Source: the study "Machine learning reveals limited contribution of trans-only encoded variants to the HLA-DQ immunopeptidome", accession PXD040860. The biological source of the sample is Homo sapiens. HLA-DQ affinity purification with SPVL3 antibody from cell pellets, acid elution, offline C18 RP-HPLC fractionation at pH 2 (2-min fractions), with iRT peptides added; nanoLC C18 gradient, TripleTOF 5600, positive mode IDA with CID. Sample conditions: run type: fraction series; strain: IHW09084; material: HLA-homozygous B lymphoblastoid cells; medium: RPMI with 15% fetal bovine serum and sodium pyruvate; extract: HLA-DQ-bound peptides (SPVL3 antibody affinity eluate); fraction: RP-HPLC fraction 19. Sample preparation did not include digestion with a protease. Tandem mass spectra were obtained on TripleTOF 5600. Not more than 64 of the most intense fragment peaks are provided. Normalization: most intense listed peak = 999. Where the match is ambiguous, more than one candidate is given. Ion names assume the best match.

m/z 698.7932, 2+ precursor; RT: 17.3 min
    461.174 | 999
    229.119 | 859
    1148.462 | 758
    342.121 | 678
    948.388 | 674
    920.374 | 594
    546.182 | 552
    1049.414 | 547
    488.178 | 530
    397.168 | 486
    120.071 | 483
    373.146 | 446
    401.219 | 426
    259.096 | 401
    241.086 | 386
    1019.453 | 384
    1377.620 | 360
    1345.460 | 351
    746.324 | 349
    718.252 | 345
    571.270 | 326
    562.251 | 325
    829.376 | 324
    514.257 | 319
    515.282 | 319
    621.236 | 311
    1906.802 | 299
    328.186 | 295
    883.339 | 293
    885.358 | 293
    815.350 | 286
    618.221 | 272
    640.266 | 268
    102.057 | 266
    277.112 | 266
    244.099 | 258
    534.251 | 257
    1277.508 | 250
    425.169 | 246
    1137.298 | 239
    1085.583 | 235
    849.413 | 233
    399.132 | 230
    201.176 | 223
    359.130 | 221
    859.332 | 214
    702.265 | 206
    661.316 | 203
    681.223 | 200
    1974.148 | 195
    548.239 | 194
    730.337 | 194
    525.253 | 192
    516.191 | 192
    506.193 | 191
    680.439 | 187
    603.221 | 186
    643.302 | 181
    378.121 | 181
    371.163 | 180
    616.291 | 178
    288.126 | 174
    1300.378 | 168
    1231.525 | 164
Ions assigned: 229.119 (b2), 328.186 (b3), 514.257 (b5), 603.221 (y6-18), 621.236 (y6), 643.302 (b6-18), 661.316 (b6), 718.252 (y7-18), 883.339 (y8), 948.388 (b9), 1148.462 (b11), 1277.508 (b12)
Putative peptide: VEVGEFDDGAEET - 0.99
Molecular formula: C58H85N13O27
Precursor error: +2.9 ppm
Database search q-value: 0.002